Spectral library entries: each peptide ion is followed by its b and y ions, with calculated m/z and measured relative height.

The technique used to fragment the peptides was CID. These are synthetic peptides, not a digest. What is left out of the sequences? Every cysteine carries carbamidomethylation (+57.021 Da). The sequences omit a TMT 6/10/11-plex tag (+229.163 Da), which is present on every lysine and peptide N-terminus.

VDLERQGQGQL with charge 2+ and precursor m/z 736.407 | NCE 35
670.860, 1.000 (b10++) | 444.266, 0.830 (b2+) | 1028.548, 0.760 (y9+)
686.392, 0.380 (b4+) | 1143.575, 0.290 (y10+) | 786.422, 0.280 (y7+)
578.320, 0.220 (b8++) | 606.830, 0.190 (b9++) | 445.241, 0.180 (y4+)
329.239, 0.150 (b1+) | 915.464, 0.150 (y8+) | 557.350, 0.130 (b3+)
842.493, 0.100 (b5+) | 421.750, 0.070 (b5++) | 485.780, 0.070 (b6++)
514.290, 0.050 (b7++) | 1155.632, 0.040 (b8+) | 630.321, 0.030 (y6+)
970.552, 0.030 (b6+) | 1027.573, 0.030 (b7+) | 1212.653, 0.030 (b9+)
317.182, 0.010 (y3+) | 502.262, 0.010 (y5+)

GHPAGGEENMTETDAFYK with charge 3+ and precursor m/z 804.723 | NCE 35
863.881, 1.000 (b15++) | 539.339, 0.770 (y2+) | 937.415, 0.730 (b16++)
828.362, 0.680 (b14++) | 686.407, 0.460 (y3+) | 720.325, 0.400 (b12++)
1018.947, 0.330 (b17++) | 757.445, 0.280 (y4+) | 605.280, 0.240 (b10++)
770.849, 0.240 (b13++) | 376.276, 0.220 (y1+) | 973.519, 0.220 (y6+)
872.472, 0.210 (y5+) | 655.803, 0.140 (b11++) | 424.251, 0.120 (b2+)
994.959, 0.110 (y16++) | 1102.562, 0.110 (y7+) | 1203.609, 0.090 (y8+)
592.340, 0.070 (b4+) | 482.738, 0.040 (b8++) | 706.383, 0.040 (b6+)
964.469, 0.040 (b8+) | 1209.552, 0.040 (b10+) | 649.362, 0.030 (b5+)
789.371, 0.030 (y11++) | 835.426, 0.030 (b7+) | 418.217, 0.020 (b7++)
910.914, 0.020 (y14++) | 1078.511, 0.020 (b9+) | 287.192, 0.010 (b1+)
353.695, 0.010 (b6++) | 487.263, 0.010 (y6++) | 521.303, 0.010 (b3+)
602.308, 0.010 (y8++) | 667.829, 0.010 (y9++)

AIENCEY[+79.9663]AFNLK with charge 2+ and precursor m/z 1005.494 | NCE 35
376.276, 1.000 (y1+) | 946.450, 0.710 (b6+) | 543.334, 0.600 (b3+)
489.360, 0.470 (y2+) | 1467.654, 0.460 (y9+) | 1634.712, 0.440 (b11+)
657.377, 0.400 (b4+) | 821.508, 0.390 (y5+) | 1407.585, 0.350 (b9+)
414.291, 0.340 (b2+) | 603.403, 0.340 (y3+) | 750.471, 0.320 (y4+)
1064.538, 0.320 (y6+) | 1189.480, 0.310 (b7+) | 1521.628, 0.300 (b10+)
817.408, 0.280 (b5+) | 301.207, 0.230 (b1+) | 1260.517, 0.220 (b8+)
1709.781, 0.200 (y11+) | 1353.611, 0.170 (y8+) | 1193.581, 0.100 (y7+)
1596.697, 0.090 (y10+) | 734.331, 0.070 (y9++) | 677.309, 0.060 (y8++)
855.394, 0.060 (y11++) | 532.773, 0.030 (y6++) | 597.294, 0.030 (y7++)
798.852, 0.030 (y10++)

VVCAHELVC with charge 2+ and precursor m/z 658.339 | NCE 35
520.244, 1.000 (y4+) | 569.318, 0.960 (b8++) | 463.242, 0.490 (b6++)
398.720, 0.080 (b5++) | 796.434, 0.070 (b5+) | 925.476, 0.070 (b6+)
1038.560, 0.060 (b7+) | 588.338, 0.040 (b3+) | 278.117, 0.030 (y2+)
391.201, 0.020 (y3+) | 428.307, 0.020 (b2+) | 1137.629, 0.010 (b8+)

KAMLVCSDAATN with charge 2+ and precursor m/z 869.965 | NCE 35
682.378, 1.000 (b8++) | 753.415, 0.910 (b10++) | 717.896, 0.780 (b9++)
803.938, 0.400 (b11++) | 1001.658, 0.160 (b5+) | 837.341, 0.110 (y8+)
902.590, 0.100 (b4+) | 789.506, 0.080 (b3+) | 581.348, 0.070 (b6++)
587.428, 0.070 (b1+) | 624.864, 0.050 (b7++) | 658.465, 0.040 (b2+)
738.272, 0.040 (y7+) | 1161.689, 0.040 (b6+) | 1363.748, 0.030 (b8+)
1434.785, 0.020 (b9+) | 1248.721, 0.010 (b7+)